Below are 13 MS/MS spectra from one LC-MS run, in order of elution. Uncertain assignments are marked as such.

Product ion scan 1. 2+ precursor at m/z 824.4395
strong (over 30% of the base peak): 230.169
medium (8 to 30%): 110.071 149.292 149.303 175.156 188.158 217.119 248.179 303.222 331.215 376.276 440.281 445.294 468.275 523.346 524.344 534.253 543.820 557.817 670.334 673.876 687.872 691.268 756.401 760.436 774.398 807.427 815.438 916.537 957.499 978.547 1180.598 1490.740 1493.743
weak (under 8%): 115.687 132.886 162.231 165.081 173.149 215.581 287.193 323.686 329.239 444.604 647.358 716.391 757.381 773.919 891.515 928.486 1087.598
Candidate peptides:
1) [+229.1629]-THSDSK[+229.1629]PYGPT (confidence 99%)
Precursor error: -1.5 ppm
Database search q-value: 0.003
Taxon: Mus musculus
Termini: one end was not made by the enzyme
Order not shown by the fragments: S3-D4, P7-Y8, P10-T11
Ions assigned:
* 217.12 = y2
* 534.25 = y5
* 891.52 = y6
* 978.55 = y7
* 1180.60 = y9
* 331.22 = b1
* 468.28 = b2
* 670.33 = b4
* 757.38 = b5
* 557.82 = b6^2
* 687.87 = b8^2
* 716.39 = b9^2
* 756.40 = b10-NH3^2
* 303.22 = a1
* 440.28 = a2
* 815.44 = precursor-H2O^2
* 647.36 = internal SDSK[+229.1629]
* 110.07 = H immonium
* 230.17 = cleaved tag

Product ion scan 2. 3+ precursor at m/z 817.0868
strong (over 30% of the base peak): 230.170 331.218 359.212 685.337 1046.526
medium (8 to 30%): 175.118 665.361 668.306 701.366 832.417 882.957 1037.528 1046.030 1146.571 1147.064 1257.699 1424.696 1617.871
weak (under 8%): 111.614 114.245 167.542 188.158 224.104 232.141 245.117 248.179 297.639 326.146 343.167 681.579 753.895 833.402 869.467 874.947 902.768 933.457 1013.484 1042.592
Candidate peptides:
1) [+229.1629]-EPSGTMTSTASQK[+229.1629]PGGNQGR (confidence 90%)
Precursor error: -1.9 ppm
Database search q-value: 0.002
Taxon: Mus musculus
Order not shown by the fragments: P2-T5, S8-A10, S11-Q12, P14-Q18
Ions assigned:
* 175.12 = y1
* 232.14 = y2
* 685.34 = y7
* 343.17 = y7^2
* 1042.59 = y8
* 1257.70 = y10
* 1617.87 = y14
* 874.95 = y15^2
* 1046.03 = y19^2
* 359.21 = b1
* 701.37 = b5
* 832.42 = b6
* 933.46 = b7
* 882.96 = b13^2
* 668.31 = y7-NH3
* 1037.53 = y19-NH3^2
* 331.22 = a1
* 326.15 = internal PGGN
* 230.17 = cleaved tag

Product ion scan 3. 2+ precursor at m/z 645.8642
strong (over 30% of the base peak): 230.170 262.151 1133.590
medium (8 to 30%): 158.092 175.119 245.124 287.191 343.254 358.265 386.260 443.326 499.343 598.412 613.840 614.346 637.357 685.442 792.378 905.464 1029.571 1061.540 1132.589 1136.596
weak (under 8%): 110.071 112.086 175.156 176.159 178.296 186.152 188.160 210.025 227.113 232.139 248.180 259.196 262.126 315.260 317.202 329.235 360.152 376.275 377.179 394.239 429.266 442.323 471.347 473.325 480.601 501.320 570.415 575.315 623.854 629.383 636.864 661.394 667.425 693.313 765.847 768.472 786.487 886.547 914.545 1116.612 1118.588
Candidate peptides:
1) [+229.1629]-GVLVSTQDSR (confidence 99%)
Precursor error: -0.3 ppm
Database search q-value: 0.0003
Termini: one end was not made by the enzyme
Order not shown by the fragments: none
Ions assigned:
* 175.12 = y1
* 262.15 = y2
* 377.18 = y3
* 693.31 = y6
* 792.38 = y7
* 905.46 = y8
* 287.19 = b1
* 386.26 = b2
* 499.34 = b3
* 598.41 = b4
* 685.44 = b5
* 786.49 = b6
* 914.55 = b7
* 1029.57 = b8
* 1116.61 = b9
* 158.09 = y1-NH3
* 245.12 = y2-NH3
* 360.15 = y3-NH3
* 667.43 = b5-H2O
* 768.47 = b6-H2O
* 259.20 = a1
* 358.27 = a2
* 471.35 = a3
* 570.42 = a4
* 636.86 = precursor-H2O^2
* 637.36 = precursor-NH3^2
* 112.09 = R-NH3 immonium
* 230.17 = cleaved tag

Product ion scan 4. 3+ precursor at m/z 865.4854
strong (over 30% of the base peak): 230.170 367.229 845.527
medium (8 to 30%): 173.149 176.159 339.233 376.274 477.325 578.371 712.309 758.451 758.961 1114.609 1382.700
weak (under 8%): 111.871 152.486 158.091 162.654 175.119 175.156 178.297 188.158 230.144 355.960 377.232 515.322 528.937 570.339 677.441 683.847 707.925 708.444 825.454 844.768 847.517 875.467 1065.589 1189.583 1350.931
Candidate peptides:
1) [+229.1629]-HPPVESSDTPK[+229.1629]DPAVTTK[+229.1629] as its M+1 isotope (confidence 99%)
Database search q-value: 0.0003
Taxon: Mus musculus
Order not shown by the fragments: P3-D8, P10-D12, P13-A14
Ions assigned:
* 376.27 = y1
* 477.33 = y2
* 578.37 = y3
* 677.44 = y4
* 845.53 = y6
* 707.93 = y9^2
* 758.45 = y10^2
* 1065.59 = y16^2
* 367.23 = b1
* 339.23 = a1
* 230.17 = cleaved tag

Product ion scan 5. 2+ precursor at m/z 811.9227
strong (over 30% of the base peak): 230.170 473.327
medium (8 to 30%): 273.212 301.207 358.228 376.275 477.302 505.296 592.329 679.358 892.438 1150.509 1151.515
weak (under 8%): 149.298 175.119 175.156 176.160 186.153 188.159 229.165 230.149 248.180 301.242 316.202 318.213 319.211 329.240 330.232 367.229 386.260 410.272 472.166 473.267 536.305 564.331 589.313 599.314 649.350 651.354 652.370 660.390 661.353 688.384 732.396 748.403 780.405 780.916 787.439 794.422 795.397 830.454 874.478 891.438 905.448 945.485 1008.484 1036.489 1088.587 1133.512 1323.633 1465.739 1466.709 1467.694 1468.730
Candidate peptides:
1) [+229.1629]-AGFSSPDGSDPK[+229.1629] (confidence 99%)
Precursor error: -2.8 ppm
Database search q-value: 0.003
Termini: one end was not made by the enzyme
Order not shown by the fragments: P6-D7, G8-D10
Ions assigned:
* 376.28 = y1
* 473.33 = y2
* 301.21 = b1
* 358.23 = b2
* 505.30 = b3
* 592.33 = b4
* 679.36 = b5
* 891.44 = b7
* 1150.51 = b10
* 661.35 = b5-H2O
* 273.21 = a1
* 330.23 = a2
* 477.30 = a3
* 564.33 = a4
* 472.17 = internal PDGSD
* 230.17 = cleaved tag

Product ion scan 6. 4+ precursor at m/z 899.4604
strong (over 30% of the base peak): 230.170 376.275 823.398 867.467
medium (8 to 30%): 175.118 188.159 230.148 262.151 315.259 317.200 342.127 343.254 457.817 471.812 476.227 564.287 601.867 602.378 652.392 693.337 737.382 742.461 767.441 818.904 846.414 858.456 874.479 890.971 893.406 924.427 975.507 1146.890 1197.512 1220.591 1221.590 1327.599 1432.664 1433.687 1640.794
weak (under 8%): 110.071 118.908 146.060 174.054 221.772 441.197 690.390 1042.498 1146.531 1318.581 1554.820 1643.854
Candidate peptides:
1) [+229.1629]-IQNK[+229.1629]PYTETVDSDGRPDEVVAEEAW[+3.9949]QR (confidence 85%)
Precursor error: +3.4 ppm
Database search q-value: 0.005
Order not shown by the fragments: Q2-K4, P5-Y6, E8-T9, V10-D11, S12-D13, G14-R15, P16-D17, E18-V20, A21-E22, A24-Q26
Ions assigned:
* 175.12 = y1
* 564.29 = y4
* 693.34 = y5
* 893.41 = y7
* 1220.59 = y10
* 1432.66 = y12
* 823.40 = y14^2
* 924.43 = y16^2
* 1146.53 = y20^2
* 343.25 = b1
* 471.81 = b4^2
* 601.87 = b6^2
* 652.39 = b7^2
* 767.44 = b9^2
* 874.48 = b11^2
* 975.51 = b13^2
* 476.23 = y3-NH3
* 1318.58 = y11-NH3
* 315.26 = a1
* 342.13 = internal PDE
* 441.20 = internal PDEV
* 230.17 = cleaved tag

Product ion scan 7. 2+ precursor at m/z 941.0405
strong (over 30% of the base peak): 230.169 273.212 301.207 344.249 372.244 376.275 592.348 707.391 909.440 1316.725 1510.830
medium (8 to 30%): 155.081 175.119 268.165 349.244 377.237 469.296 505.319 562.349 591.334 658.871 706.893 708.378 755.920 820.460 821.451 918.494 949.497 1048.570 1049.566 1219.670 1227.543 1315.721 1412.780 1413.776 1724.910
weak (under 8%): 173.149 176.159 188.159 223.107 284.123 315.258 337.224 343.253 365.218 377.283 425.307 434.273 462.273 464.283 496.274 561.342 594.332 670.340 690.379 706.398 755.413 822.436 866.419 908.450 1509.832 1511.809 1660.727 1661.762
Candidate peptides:
1) [+229.1629]-AAPPPGIVEIDSEK[+229.1629] (confidence 99%)
Precursor error: +0.2 ppm
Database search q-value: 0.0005
Taxon: Mus musculus
Termini: one end was not made by the enzyme
Order not shown by the fragments: P5-I7, I10-D11
Ions assigned:
* 376.28 = y1
* 505.32 = y2
* 592.35 = y3
* 820.46 = y5
* 949.50 = y6
* 1048.57 = y7
* 1315.72 = y10
* 1412.78 = y11
* 706.89 = y11^2
* 1509.83 = y12
* 755.41 = y12^2
* 301.21 = b1
* 372.24 = b2
* 469.30 = b3
* 273.21 = a1
* 344.25 = a2
* 155.08 = internal PG
* 268.17 = internal PGI
* 365.22 = internal PPGI
* 462.27 = internal PPPGI
* 464.28 = internal PPGIV
* 496.27 = internal PGIVE
* 561.34 = internal PPPGIV
* 230.17 = cleaved tag
* 1049.57 = y7 isotope

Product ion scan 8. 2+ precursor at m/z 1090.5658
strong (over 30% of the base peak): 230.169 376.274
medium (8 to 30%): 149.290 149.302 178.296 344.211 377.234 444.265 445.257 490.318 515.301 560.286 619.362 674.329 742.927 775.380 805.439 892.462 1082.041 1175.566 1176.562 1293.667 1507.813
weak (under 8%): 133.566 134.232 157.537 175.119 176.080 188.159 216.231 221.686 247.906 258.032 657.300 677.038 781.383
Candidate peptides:
1) [+229.1629]-NTDNTLGTEISWENK[+229.1629] (confidence 99%)
Precursor error: +0.4 ppm
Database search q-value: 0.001
Termini: one end was not made by the enzyme
Order not shown by the fragments: L6-E9
Ions assigned:
* 376.27 = y1
* 490.32 = y2
* 619.36 = y3
* 805.44 = y4
* 892.46 = y5
* 344.21 = b1
* 445.26 = b2
* 560.29 = b3
* 674.33 = b4
* 775.38 = b5
* 1175.57 = b9
* 657.30 = b4-NH3
* 1082.04 = precursor-NH3^2
* 230.17 = cleaved tag
* 1176.56 = b9 isotope

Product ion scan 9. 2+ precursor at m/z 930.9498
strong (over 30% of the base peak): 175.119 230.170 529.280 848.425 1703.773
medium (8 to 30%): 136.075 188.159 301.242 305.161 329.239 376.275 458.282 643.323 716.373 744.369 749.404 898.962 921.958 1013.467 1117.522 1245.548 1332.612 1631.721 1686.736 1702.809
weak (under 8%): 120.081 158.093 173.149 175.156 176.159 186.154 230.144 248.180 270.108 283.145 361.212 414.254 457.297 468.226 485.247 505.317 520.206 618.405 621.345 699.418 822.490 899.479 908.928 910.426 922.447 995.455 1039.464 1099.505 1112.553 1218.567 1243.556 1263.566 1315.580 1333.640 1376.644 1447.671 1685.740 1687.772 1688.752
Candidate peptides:
1) [+229.1629]-PSDNTPGDYSLYFR (confidence 99%)
Precursor error: -2.3 ppm
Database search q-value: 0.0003
Order not shown by the fragments: P1-S2, P6-D8, Y9-S10, Y12-F13
Ions assigned:
* 175.12 = y1
* 485.25 = y3
* 848.43 = y6
* 1117.52 = y9
* 1218.57 = y10
* 1332.61 = y11
* 414.25 = b2
* 529.28 = b3
* 643.32 = b4
* 744.37 = b5
* 1013.47 = b8
* 1263.57 = b10
* 1376.64 = b11
* 158.09 = y1-NH3
* 305.16 = y2-NH3
* 468.23 = y3-NH3
* 1099.51 = y9-H2O
* 1315.58 = y11-NH3
* 995.46 = b8-H2O
* 1245.55 = b10-H2O
* 716.37 = a5
* 922.45 = precursor-NH3^2
* 270.11 = internal PGD
* 120.08 = F immonium
* 136.08 = Y immonium
* 230.17 = cleaved tag

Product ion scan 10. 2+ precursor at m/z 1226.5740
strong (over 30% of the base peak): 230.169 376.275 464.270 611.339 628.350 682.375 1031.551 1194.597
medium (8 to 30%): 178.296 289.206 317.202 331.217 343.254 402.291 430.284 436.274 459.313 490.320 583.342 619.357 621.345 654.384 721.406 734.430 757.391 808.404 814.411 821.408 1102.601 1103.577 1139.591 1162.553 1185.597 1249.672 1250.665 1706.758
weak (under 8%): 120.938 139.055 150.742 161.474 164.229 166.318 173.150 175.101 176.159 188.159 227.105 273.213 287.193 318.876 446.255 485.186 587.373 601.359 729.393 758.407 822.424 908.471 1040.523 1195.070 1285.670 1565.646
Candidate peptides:
1) [+229.1629]-SFFAPEEENEEDFQM[+15.9949]K[+229.1629] as its M+1 isotope (confidence 70%)
Ions assigned:
* 376.28 = y1
* 317.20 = b1
* 464.27 = b2
* 611.34 = b3
* 682.38 = b4
* 908.47 = b6
* 459.31 = y2-CH4SO
* 587.37 = y3-CH4SO
* 446.26 = b2-H2O
* 289.21 = a1
* 436.27 = a2
* 583.34 = a3
* 654.38 = a4
* 485.19 = internal PEEE
* 230.17 = cleaved tag

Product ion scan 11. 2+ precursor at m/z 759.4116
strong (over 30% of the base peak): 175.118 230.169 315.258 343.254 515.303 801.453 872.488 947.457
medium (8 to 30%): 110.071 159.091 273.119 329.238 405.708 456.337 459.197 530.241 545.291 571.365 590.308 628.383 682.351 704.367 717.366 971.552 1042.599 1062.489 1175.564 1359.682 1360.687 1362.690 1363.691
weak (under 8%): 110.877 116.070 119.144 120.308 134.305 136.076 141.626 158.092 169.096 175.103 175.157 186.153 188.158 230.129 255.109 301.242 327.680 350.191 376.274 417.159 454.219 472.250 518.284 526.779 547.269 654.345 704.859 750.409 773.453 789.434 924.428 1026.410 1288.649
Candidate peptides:
1) [+229.1629]-ILDTEAVAWDR (confidence 99%)
Precursor error: -0.1 ppm
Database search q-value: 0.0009
Termini: one end was not made by the enzyme
Order not shown by the fragments: T4-E5, W9-D10
Ions assigned:
* 175.12 = y1
* 717.37 = y6
* 947.46 = y8
* 1062.49 = y9
* 1175.56 = y10
* 343.25 = b1
* 456.34 = b2
* 571.37 = b3
* 801.45 = b5
* 872.49 = b6
* 971.55 = b7
* 1042.60 = b8
* 158.09 = y1-NH3
* 273.12 = y2-NH3
* 459.20 = y3-NH3
* 530.24 = y4-NH3
* 315.26 = a1
* 773.45 = a5
* 750.41 = precursor-H2O^2
* 417.16 = internal DTEA
* 159.09 = W immonium
* 230.17 = cleaved tag

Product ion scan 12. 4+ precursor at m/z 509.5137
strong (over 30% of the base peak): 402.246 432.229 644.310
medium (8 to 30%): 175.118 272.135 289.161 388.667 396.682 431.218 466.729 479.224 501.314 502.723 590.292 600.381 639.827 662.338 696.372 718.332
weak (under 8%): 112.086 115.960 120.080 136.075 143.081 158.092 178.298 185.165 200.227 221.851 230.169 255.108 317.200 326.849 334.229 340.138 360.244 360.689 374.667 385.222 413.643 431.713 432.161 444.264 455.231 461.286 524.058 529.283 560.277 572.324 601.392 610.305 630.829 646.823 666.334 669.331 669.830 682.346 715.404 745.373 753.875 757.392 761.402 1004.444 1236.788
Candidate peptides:
1) [+229.1629]-SDPDLVAQNIDVVLNR plus a calcium ion in place of two protons (+37.947 Da), site not determined (confidence 90%)
Ions assigned:
* 175.12 = y1
* 289.16 = y2
* 402.25 = y3
* 501.31 = y4
* 600.38 = y5
* 590.29 = y10^2
* 639.83 = y11^2
* 696.37 = y12^2
* 753.88 = y13^2
* 317.20 = b1
* 432.23 = b2
* 529.28 = b3
* 644.31 = b4
* 757.39 = b5
* 158.09 = y1-NH3
* 272.14 = y2-NH3
* 385.22 = y3-NH3
* 745.37 = y13-NH3^2
* 112.09 = R-NH3 immonium
* 230.17 = cleaved tag

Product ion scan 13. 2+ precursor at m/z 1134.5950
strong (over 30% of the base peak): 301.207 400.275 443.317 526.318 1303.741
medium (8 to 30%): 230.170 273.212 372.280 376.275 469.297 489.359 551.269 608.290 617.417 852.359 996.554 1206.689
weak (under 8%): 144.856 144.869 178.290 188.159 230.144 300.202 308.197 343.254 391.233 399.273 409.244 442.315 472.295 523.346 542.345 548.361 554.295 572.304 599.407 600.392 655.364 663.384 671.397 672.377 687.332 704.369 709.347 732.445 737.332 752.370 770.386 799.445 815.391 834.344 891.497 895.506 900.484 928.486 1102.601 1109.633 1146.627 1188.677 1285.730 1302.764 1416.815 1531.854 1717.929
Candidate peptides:
1) [+229.1629]-AVC[+47.9847]GEDLPPLTYDQLK[+229.1629] (confidence 90%)
Precursor error: -0.3 ppm
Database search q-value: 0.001
Taxon: Mus musculus
Order not shown by the fragments: none
Ions assigned:
* 376.28 = y1
* 489.36 = y2
* 617.42 = y3
* 732.45 = y4
* 895.51 = y5
* 996.55 = y6
* 1109.63 = y7
* 1206.69 = y8
* 1303.74 = y9
* 1416.82 = y10
* 1531.85 = y11
* 1717.93 = y13
* 301.21 = b1
* 400.28 = b2
* 551.27 = b3
* 608.29 = b4
* 737.33 = b5
* 852.36 = b6
* 599.41 = y3-H2O
* 600.39 = y3-NH3
* 1188.68 = y8-H2O
* 1285.73 = y9-H2O
* 834.34 = b6-H2O
* 273.21 = a1
* 372.28 = a2
* 308.20 = internal LPP
* 409.24 = internal PPLT
* 572.30 = internal PPLTY
* 687.33 = internal PPLTYD
* 230.17 = cleaved tag

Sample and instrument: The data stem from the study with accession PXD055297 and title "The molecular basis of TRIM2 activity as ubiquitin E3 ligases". Species in the dataset: Homo sapiens and Mus musculus. Lysis, reduction/alkylation, SP3 trypsin digestion, TMT isobaric labelling, pooling, offline high pH reversed-phase fractionation; nanoLC C18 with DDA on Orbitrap Fusion Lumos, positive mode. The sample: method: TMT isobaric labelling, high pH reversed-phase fractionation, nanoLC-MS/MS DDA; fraction: fraction 10. Protease: trypsin. Frag. method: HCD.